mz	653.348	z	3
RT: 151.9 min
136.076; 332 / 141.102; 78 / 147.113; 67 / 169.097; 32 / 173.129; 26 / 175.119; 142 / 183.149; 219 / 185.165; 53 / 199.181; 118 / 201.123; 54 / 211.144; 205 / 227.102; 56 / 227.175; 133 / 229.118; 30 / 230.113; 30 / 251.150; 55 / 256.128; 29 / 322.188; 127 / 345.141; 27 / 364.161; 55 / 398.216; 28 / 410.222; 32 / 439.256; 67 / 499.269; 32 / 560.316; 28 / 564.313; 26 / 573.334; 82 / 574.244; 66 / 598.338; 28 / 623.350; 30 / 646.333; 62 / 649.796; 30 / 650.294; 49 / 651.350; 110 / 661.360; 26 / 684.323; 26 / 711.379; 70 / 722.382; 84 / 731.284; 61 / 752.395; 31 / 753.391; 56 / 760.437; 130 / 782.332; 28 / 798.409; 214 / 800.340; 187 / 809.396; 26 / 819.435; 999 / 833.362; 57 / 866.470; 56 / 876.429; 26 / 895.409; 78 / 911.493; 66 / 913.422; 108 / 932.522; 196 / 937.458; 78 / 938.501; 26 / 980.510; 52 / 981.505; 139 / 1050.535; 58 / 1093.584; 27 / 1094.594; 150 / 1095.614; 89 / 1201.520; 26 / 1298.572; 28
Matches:
1) TQDATGPELILPASIEFR (99%)
Chemical formula: C87H140N22O29; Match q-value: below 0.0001; Species: Mus musculus; Measured neutral mass: 1957.022 Da
Ions assigned:
| m/z | ion |
|---|---|
| 175.119 | y1 +R |
| 322.188 | y2 +F |
| 564.313 | y4 +IE |
| 651.350 | y5 +S |
| 722.382 | y6 +A |
| 819.435 | y7 +P |
| 410.222 | y7++ |
| 932.522 | y8 +L |
| 230.113 | b2 +TQ |
| 345.141 | b3 +D |
| 574.244 | b6 +ATG |
| 800.340 | b8 +PE |
| 913.422 | b9 +L |
| 782.332 | b8-H2O |
| 895.409 | b9-H2O |
| 256.128 | internal TGP |

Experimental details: The biological source of the sample is Mus musculus. Recorded for this sample: material: whole brain lysate immunoprecipitate; treatment: anti-Gαo IP, GDP; dose: 100 µM nucleotide; extract: gel plug in-gel tryptic digest. The digesting enzyme was trypsin. Data were collected on Q Exactive Plus.